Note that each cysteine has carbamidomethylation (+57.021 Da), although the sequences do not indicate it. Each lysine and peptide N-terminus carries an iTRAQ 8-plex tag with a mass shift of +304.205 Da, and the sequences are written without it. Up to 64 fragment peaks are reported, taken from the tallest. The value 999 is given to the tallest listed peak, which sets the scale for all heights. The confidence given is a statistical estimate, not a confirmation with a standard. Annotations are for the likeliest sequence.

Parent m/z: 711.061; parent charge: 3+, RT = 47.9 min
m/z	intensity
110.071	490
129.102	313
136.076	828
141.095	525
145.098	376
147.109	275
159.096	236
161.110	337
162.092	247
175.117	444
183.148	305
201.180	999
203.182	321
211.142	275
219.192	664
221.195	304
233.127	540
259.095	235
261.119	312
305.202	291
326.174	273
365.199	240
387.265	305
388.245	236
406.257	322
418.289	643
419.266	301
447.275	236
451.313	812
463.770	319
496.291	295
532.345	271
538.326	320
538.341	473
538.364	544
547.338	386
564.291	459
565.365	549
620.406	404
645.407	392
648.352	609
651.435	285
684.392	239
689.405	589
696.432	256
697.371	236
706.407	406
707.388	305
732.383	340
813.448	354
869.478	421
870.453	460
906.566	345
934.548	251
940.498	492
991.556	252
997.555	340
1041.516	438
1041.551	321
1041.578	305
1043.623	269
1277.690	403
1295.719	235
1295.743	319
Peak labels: y1 +R (175.117), y3 +LV (387.265), y8 (940.498), y9 +T (1041.551), b1 +T (406.257), b6 (934.548), b7 +G (991.556), b4-H2O (689.405), Y immonium (136.076)
Call: TLTSLNGVTAYGFDLVR
Posterior probability: 90%
Bonds covered: 7 of 16; Neutral mass: 2130.161 Da; Order not shown by the fragments: L2-N6, A10-D14, L15-V16

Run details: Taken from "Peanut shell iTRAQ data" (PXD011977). The sample is from Arachis hypogaea. The digestion used trypsin. Instrument for these spectra: TripleTOF 5600.